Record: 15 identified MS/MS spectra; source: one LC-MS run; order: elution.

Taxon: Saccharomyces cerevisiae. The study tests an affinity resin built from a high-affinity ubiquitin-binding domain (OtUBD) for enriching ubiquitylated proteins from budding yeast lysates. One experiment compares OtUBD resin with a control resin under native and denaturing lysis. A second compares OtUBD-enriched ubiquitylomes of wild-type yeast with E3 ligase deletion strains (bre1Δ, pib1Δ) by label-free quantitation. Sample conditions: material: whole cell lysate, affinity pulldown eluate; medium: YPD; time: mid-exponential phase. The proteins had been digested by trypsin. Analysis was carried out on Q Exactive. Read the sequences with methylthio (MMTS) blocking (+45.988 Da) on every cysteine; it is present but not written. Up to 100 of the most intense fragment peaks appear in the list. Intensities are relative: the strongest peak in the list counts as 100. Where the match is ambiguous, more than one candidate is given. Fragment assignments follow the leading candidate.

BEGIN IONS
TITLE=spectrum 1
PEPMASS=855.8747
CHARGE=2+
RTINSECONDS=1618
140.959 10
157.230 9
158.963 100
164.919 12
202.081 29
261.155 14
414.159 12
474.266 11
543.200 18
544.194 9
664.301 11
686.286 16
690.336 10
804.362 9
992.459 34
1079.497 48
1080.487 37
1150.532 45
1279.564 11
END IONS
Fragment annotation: 261.16 y2 +NK; 474.27 y4 +NV; 690.34 y6 +SE; 992.46 y9 +STN; 1079.50 y10 +S; 1150.53 y11 +A; 1279.56 y12 +E; 414.16 b4-H2O; 543.20 b5-H2O; 544.19 b5-NH3; 202.08 SN internal
Candidate peptides:
* ETSNEASSTNSENVNK (0.90)
Mass error: +0.5 ppm
Observed mass: 1709.735 Da

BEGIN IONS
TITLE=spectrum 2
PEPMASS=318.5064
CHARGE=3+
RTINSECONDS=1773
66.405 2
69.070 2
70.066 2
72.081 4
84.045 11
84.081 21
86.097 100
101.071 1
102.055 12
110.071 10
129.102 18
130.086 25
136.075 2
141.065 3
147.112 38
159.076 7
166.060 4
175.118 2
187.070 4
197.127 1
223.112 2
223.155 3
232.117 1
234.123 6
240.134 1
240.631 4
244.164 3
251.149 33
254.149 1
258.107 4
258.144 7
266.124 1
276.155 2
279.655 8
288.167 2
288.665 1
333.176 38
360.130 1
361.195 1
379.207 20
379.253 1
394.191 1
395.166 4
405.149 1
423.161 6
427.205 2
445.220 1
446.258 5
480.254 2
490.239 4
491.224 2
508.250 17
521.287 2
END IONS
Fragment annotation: 147.11 y1 +K; 276.16 y2 +E; 333.18 y3 +G; 446.26 y4 +L; 251.15 b2 +LH; 379.21 b3 +Q; 508.25 b4 +E; 129.10 y1-H2O; 130.09 y1-NH3; 258.14 y2-H2O; 361.20 b3-H2O; 490.24 b4-H2O; 491.22 b4-NH3; 223.16 a2; 480.25 a4; 159.08 GE-CO internal; 187.07 GE internal; 258.11 QE internal; 266.12 HQ internal; 395.17 HQE internal; 84.05 imm E-H2O; 84.08 imm K-NH3; 86.10 imm L/I; 101.07 imm Q; 102.06 imm E; 110.07 imm H
Candidate peptides:
* LHQELGEK (0.99)
Mass error: -0.4 ppm
Observed mass: 952.497 Da

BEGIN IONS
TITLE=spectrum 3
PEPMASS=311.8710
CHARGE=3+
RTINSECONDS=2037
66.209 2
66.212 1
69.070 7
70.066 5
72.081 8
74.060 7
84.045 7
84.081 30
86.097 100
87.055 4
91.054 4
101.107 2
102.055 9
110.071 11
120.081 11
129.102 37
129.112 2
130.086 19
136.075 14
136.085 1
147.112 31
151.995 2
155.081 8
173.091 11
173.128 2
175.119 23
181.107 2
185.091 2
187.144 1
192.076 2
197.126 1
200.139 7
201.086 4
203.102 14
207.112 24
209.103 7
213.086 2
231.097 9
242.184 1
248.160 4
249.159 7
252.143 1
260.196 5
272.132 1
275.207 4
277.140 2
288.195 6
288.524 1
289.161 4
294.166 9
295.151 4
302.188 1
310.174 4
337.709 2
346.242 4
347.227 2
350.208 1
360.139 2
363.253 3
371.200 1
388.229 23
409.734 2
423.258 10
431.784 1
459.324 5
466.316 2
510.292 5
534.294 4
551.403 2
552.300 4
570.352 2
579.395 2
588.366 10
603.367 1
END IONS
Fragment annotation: 147.11 y1 +K; 74.06 y1^2; 260.20 y2 +I; 187.14 y3^2 +I; 363.25 y6^2 +VRP; 431.78 y7^2 +H; 209.10 b2 +AH; 337.71 b6^2; 129.10 y1-H2O; 130.09 y1-NH3; 242.18 y2-H2O; 181.11 a2; 466.32 VRPI internal; 70.07 imm P; 72.08 imm V; 84.08 imm K-NH3; 86.10 imm L/I; 101.11 imm K; 110.07 imm H; 129.11 imm R
Candidate peptides:
* AHVRPIIK (0.98)
Mass error: -0.9 ppm
Observed mass: 932.591 Da

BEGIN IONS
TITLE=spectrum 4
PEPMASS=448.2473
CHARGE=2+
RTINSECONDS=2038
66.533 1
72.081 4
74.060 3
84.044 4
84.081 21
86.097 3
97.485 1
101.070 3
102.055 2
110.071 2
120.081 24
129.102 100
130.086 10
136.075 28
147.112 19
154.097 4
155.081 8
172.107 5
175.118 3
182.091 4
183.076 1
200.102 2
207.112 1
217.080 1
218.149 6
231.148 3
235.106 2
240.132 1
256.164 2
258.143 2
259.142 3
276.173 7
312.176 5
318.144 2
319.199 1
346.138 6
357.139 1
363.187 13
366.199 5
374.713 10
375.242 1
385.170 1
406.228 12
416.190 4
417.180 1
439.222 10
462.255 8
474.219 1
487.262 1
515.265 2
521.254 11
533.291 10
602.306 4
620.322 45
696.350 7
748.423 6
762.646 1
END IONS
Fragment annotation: 147.11 y1 +K; 218.15 y2 +A; 319.20 y3 +T; 406.23 y4 +S; 521.25 y5 +D; 620.32 y6 +V; 748.42 y7 +K; 374.71 y7^2; 276.17 b2 +FK; 375.24 b3 +V; 129.10 y1-H2O; 130.09 y1-NH3; 602.31 y6-H2O; 366.20 y7-NH3^2; 259.14 b2-NH3; 72.08 imm V; 74.06 imm T; 84.08 imm K-NH3; 120.08 imm F
Candidate peptides:
* FKVDSTAK (0.99)
Mass error: -1.2 ppm
Observed mass: 894.480 Da

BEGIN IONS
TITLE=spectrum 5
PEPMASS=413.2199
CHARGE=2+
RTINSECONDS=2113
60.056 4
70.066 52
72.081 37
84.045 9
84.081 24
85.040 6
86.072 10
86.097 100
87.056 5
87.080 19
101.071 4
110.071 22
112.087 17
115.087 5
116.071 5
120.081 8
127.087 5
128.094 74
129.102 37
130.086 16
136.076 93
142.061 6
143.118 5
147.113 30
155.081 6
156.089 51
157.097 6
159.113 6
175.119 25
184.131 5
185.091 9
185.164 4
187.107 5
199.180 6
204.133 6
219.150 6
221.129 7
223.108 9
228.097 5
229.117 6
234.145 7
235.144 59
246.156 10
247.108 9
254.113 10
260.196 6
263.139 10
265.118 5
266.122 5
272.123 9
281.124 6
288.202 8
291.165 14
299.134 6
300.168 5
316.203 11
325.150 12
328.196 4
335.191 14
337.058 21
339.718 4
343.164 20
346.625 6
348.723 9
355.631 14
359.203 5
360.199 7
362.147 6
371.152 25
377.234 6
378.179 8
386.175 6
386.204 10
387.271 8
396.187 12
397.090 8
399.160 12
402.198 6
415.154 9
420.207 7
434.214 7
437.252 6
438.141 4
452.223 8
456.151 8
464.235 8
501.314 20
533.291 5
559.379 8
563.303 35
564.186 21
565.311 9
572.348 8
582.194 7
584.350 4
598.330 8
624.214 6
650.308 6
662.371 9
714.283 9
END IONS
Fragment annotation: 147.11 y1 +K; 234.15 y2 +S; 335.19 y3 +T; 464.24 y4 +E; 563.30 y5 +V; 662.37 y6 +V; 263.14 b2 +YV; 129.10 y1-H2O; 130.09 y1-NH3; 235.14 a2; 72.08 imm V; 84.05 imm E-H2O; 84.08 imm K-NH3; 136.08 imm Y
Candidate peptides:
* YVVETSK (0.99)
Mass error: -3.3 ppm
Observed mass: 824.425 Da

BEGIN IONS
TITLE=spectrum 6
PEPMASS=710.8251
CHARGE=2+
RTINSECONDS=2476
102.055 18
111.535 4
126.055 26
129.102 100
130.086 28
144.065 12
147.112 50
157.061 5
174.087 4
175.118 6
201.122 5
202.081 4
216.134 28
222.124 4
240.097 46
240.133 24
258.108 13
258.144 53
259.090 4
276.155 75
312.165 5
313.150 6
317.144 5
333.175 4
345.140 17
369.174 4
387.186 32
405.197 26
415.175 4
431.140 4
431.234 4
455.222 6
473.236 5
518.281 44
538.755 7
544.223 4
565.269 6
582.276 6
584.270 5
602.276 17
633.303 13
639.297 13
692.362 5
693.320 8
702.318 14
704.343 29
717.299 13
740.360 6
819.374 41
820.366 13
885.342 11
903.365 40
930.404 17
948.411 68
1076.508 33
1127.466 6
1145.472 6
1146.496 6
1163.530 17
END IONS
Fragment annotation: 147.11 y1 +K; 276.16 y2 +E; 405.20 y3 +E; 518.28 y4 +I; 633.30 y5 +D; 704.34 y6 +A; 819.37 y7 +D; 948.41 y8 +E; 1076.51 y9 +K; 538.76 y9^2; 1163.53 y10 +S; 582.28 y10^2; 639.30 y11^2 +N; 144.07 b1 +(ac)-T; 258.11 b2 +N; 345.14 b3 +S; 473.24 b4 +K; 602.28 b5 +E; 717.30 b6 +D; 903.37 b8 +AD; 129.10 y1-H2O; 130.09 y1-NH3; 258.14 y2-H2O; 387.19 y3-H2O; 930.40 y8-H2O; 240.10 b2-H2O; 455.22 b4-H2O; 584.27 b5-H2O; 317.14 a3; 702.32 parent-NH3^2; 174.09 NS-CO internal; 202.08 NS internal; 216.13 SK internal; 259.09 EE internal; 431.14 EDAD internal; 102.06 imm E
Candidate peptides:
* (ac)-TNSKEDADIEEK (0.99)
Mass error: -0.6 ppm
Observed mass: 1419.636 Da

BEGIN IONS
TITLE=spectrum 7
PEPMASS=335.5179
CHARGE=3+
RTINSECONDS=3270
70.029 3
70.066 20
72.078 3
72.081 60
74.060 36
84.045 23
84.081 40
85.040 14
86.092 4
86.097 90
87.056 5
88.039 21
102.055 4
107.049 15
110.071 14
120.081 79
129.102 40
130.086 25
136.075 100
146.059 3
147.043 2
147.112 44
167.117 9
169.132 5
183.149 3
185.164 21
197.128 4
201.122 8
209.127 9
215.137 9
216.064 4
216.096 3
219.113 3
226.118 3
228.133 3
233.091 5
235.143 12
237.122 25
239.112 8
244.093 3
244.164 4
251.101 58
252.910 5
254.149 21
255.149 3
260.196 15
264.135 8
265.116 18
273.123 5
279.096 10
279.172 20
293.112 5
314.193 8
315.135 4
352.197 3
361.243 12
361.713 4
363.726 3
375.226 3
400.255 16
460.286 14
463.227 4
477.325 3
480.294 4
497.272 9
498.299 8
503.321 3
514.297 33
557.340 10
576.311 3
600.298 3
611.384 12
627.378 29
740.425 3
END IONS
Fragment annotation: 147.11 y1 +K; 74.06 y1^2; 260.20 y2 +L; 361.24 y3 +T; 498.30 y4 +H; 611.38 y5 +I; 740.43 y6 +E; 265.12 b2 +TY; 129.10 y1-H2O; 130.09 y1-NH3; 480.29 y4-H2O; 361.71 y6-H2O^2; 237.12 a2; 352.20 IHT internal; 84.05 imm E-H2O; 84.08 imm K-NH3; 86.10 imm L/I; 102.06 imm E; 110.07 imm H; 136.08 imm Y
Candidate peptides:
* TYEIHTLK (0.99)
Mass error: -2.0 ppm
Observed mass: 1003.532 Da

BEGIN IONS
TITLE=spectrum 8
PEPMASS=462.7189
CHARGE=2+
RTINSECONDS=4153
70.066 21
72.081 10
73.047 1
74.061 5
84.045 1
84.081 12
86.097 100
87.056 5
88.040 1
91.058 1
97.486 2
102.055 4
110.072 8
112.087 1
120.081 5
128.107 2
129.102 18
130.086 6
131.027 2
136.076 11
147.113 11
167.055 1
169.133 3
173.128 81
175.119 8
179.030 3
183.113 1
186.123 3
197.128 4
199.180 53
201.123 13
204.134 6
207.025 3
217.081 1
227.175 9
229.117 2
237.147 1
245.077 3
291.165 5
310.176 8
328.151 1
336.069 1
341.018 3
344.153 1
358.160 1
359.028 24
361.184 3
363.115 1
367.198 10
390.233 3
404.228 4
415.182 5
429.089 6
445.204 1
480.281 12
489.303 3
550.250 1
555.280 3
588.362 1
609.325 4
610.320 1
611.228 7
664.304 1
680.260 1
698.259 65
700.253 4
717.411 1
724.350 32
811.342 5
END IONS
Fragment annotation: 175.12 y1 +R; 361.18 y3 +GE; 611.23 y5 +CT; 698.26 y6 +S; 811.34 y7 +I; 227.18 b2 +LI; 344.15 y3-NH3; 445.20 y4-NH3; 199.18 a2; 74.06 imm T; 84.05 imm E-H2O; 86.10 imm L/I; 102.06 imm E; 112.09 imm R-NH3
Candidate peptides:
* LISCTGER (0.98)
Mass error: +3.0 ppm
Observed mass: 923.423 Da

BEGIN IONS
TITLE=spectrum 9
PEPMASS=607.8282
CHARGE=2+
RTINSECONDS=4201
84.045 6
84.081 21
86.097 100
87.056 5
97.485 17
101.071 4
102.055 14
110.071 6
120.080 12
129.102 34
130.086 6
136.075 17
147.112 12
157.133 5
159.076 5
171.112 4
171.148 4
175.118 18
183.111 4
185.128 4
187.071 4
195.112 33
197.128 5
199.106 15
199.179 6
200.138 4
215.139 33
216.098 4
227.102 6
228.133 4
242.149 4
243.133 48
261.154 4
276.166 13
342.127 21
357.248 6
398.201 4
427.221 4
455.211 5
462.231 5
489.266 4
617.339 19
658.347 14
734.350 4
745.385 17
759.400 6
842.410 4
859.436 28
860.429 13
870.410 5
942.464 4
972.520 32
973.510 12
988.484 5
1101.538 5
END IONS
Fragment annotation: 175.12 y1 +R; 276.17 y2 +T; 617.34 y5 +NNL; 859.44 y7 +NQ; 972.52 y8 +L; 243.13 b2 +LE; 842.41 y7-NH3; 215.14 a2; 200.14 LN-CO internal; 228.13 LN internal; 84.05 imm E-H2O; 86.10 imm L/I; 87.06 imm N; 101.07 imm Q; 102.06 imm E
Candidate peptides:
* LELNQNNLTR (0.99)
Mass error: +0.3 ppm
Observed mass: 1213.642 Da

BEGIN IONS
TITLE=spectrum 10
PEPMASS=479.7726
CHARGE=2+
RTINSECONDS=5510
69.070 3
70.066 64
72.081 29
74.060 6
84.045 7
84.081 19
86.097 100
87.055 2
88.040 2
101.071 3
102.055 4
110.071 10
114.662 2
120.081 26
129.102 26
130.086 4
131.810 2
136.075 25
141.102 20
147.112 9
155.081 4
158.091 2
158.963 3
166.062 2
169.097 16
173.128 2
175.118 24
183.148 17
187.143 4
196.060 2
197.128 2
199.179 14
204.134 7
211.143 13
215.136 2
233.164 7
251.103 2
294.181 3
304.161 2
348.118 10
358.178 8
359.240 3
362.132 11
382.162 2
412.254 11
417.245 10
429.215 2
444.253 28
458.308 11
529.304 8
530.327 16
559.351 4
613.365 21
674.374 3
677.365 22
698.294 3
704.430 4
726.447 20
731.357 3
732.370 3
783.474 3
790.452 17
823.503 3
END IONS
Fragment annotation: 175.12 y1 +R; 304.16 y2 +E; 417.25 y3 +L; 530.33 y4 +I; 677.37 y5 +M(ox); 790.45 y6 +L; 444.25 y7^2 +P; 169.10 b2 +AP; 429.22 b4 +LM(ox); 158.09 y1-NH3; 613.37 y5-CH4SO; 726.45 y6-CH4SO; 823.50 y7-CH4SO; 412.25 y7-CH4SO^2; 141.10 a2; 183.15 PL-CO internal; 211.14 PL internal; 358.18 PLM(ox) internal; 70.07 imm P; 84.05 imm E-H2O; 86.10 imm L/I; 102.06 imm E
Candidate peptides:
* APLM(ox)ILER (0.99)
Mass error: -1.1 ppm
Observed mass: 957.531 Da

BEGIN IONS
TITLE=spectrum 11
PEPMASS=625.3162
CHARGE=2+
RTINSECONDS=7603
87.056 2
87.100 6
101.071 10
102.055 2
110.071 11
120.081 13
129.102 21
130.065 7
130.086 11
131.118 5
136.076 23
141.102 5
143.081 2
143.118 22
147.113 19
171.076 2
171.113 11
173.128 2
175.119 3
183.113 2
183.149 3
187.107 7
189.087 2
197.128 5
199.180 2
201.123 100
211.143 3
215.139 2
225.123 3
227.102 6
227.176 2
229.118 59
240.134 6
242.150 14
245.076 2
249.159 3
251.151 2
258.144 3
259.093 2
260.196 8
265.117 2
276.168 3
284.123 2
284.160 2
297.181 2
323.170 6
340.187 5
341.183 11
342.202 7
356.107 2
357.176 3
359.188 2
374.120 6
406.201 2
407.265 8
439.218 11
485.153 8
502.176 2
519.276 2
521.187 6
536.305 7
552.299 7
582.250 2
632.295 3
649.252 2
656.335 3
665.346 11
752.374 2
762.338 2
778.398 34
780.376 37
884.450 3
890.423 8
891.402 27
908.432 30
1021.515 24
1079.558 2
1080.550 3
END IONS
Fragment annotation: 147.11 y1 +K; 260.20 y2 +L; 407.27 y3 +F; 536.31 y4 +E; 665.35 y5 +E; 780.38 y6 +D; 908.43 y7 +Q; 1021.52 y8 +L; 229.12 b2 +DL; 342.20 b3 +L; 129.10 y1-H2O; 130.09 y1-NH3; 519.28 y4-NH3; 890.42 y7-H2O; 891.40 y7-NH3; 201.12 a2; 199.18 LL-CO internal; 227.18 LL internal; 242.15 LQ internal; 245.08 DE internal; 259.09 EE internal; 356.11 DEE-H2O internal; 357.18 LQD internal; 374.12 DEE internal; 502.18 QDEE internal; 521.19 DEEF internal; 101.07 imm Q; 102.06 imm E; 120.08 imm F
Candidate peptides:
* DLLQDEEFLK (0.99)
Mass error: -4.7 ppm
Observed mass: 1248.618 Da

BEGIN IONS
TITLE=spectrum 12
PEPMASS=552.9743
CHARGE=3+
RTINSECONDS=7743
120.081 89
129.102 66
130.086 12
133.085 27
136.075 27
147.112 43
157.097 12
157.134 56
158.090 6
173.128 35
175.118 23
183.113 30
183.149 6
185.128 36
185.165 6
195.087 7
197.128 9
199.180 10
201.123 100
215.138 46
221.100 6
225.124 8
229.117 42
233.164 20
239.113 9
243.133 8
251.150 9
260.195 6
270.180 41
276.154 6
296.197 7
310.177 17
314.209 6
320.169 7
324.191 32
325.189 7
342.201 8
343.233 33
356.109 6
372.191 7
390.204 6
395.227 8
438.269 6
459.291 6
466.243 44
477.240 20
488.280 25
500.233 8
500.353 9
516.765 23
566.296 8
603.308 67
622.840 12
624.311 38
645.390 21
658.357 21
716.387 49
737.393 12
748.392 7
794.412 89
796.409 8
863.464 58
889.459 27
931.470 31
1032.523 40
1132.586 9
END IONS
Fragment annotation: 175.12 y1 +R; 390.20 y4 +GSA; 477.24 y5 +S; 624.31 y6 +F; 737.39 y7 +I; 794.41 y8 +G; 931.47 y9 +H; 466.24 y9^2; 1032.52 y10 +T; 516.77 y10^2; 566.30 y11^2 +V; 622.84 y12^2 +I; 658.36 y13^2 +A; 229.12 b2 +EV; 342.20 b3 +I; 158.09 y1-NH3; 324.19 b3-H2O; 395.23 b4-H2O; 201.12 a2; 314.21 a3; 157.13 IA-CO internal; 185.13 IA internal; 195.09 HG internal; 221.10 TH-H2O internal; 239.11 TH internal; 120.08 imm F
Candidate peptides:
* EVIAIVTHGIFSGSAR (0.99)
Mass error: +0.9 ppm
Observed mass: 1655.901 Da

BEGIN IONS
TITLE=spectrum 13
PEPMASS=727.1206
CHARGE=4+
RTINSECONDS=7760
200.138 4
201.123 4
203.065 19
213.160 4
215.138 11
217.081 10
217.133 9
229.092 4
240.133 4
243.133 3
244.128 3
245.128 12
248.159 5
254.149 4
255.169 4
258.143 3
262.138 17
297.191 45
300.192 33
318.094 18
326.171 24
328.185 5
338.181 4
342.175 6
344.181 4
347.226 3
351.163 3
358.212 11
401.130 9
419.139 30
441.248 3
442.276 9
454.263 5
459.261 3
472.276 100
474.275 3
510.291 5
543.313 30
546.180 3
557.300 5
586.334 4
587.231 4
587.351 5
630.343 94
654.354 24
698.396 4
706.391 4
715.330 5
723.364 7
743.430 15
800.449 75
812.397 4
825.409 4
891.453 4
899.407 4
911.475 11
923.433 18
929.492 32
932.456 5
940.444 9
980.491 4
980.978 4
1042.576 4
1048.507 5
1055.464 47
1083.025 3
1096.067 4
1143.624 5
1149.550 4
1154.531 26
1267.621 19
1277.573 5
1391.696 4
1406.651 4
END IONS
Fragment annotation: 262.14 y2 +DK; 472.28 y4 +PL; 543.31 y5 +A; 630.34 y6 +S; 743.43 y7 +I; 800.45 y8 +G; 929.49 y9 +E; 1042.58 y10 +L; 1143.62 y11 +T; 1096.07 y21^2; 203.07 b2 +SD; 318.09 b3 +D; 419.14 b4 +T; 587.23 b6 +PA; 715.33 b7 +K; 899.41 b9 +PS; 244.13 y2-H2O; 454.26 y4-H2O; 911.48 y9-H2O; 401.13 b4-H2O; 1055.46 b11-H2O; 923.43 b18-H2O^2; 200.14 AK internal; 201.12 IS internal; 215.14 LT internal; 217.08 DT internal; 217.13 PF-CO internal; 240.13 GIS-H2O internal; 243.13 LE internal; 245.13 PF internal; 258.14 GIS internal; 297.19 PAK internal; 326.17 PLD internal; 344.18 TLE internal; 358.21 PFL internal; 459.26 PFLT internal
Candidate peptides:
* SDDTPAKPSSSGM(ox)KPFLTLEGISAPLDK (0.99)
Mass error: +3.7 ppm
Observed mass: 2904.453 Da

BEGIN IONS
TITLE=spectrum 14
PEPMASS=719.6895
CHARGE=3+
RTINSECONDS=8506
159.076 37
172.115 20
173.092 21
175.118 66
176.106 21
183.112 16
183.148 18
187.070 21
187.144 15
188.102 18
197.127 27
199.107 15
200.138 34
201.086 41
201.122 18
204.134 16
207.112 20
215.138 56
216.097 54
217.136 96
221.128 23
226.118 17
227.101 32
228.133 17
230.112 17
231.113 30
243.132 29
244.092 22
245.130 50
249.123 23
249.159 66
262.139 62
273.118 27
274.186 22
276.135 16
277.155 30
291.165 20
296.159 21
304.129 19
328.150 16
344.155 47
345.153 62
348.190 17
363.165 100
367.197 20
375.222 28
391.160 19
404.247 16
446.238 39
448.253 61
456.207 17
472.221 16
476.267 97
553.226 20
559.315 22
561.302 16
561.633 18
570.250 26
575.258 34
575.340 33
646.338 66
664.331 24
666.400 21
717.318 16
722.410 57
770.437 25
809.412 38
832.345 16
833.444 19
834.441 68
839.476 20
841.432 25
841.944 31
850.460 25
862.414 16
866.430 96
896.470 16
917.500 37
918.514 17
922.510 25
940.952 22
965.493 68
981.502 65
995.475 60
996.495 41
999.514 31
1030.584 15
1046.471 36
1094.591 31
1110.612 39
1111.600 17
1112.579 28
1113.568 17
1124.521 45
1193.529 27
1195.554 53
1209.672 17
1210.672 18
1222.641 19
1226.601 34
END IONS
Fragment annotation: 262.14 y2 +DK; 375.22 y3 +I; 476.27 y4 +T; 575.34 y5 +V; 722.41 y6 +F; 850.46 y7 +Q; 965.49 y8 +D; 1112.58 y9 +F; 1226.60 y10 +N; 249.12 b2 +FT; 363.17 b3 +N; 833.44 y7-NH3; 996.50 y17-H2O^2; 231.11 b2-H2O; 345.15 b3-H2O; 221.13 a2; 328.15 PET internal; 344.16 TQN internal; 348.19 FVT internal; 391.16 FDQ internal; 456.21 PETQ internal; 570.25 PETQN internal; 717.32 PETQNF internal
Candidate peptides:
* FTNIPETQNFDQFVTIDK (0.99)
Mass error: +1.9 ppm
Observed mass: 2156.047 Da

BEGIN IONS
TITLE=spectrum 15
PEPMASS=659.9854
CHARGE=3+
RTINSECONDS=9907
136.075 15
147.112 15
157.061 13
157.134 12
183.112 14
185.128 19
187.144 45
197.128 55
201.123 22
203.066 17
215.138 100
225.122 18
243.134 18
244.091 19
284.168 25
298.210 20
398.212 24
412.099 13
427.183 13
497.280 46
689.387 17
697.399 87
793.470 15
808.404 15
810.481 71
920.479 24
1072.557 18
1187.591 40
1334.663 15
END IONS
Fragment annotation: 147.11 y1 +K; 284.17 y2 +H; 398.21 y3 +N; 497.28 y4 +V; 697.40 y6 +SL; 810.48 y7 +I; 1072.56 y9 +CI; 1187.59 y10 +D; 1334.66 y11 +F; 243.13 b2 +EL; 225.12 b2-H2O; 427.18 b4-H2O; 215.14 a2; 183.11 LS-H2O internal; 201.12 LS internal; 203.07 SD internal; 244.09 DQ internal; 412.10 FDC internal
Candidate peptides:
* ELSDQAFDCIISLVNHK (0.99)
Mass error: +0.4 ppm
Observed mass: 1976.934 Da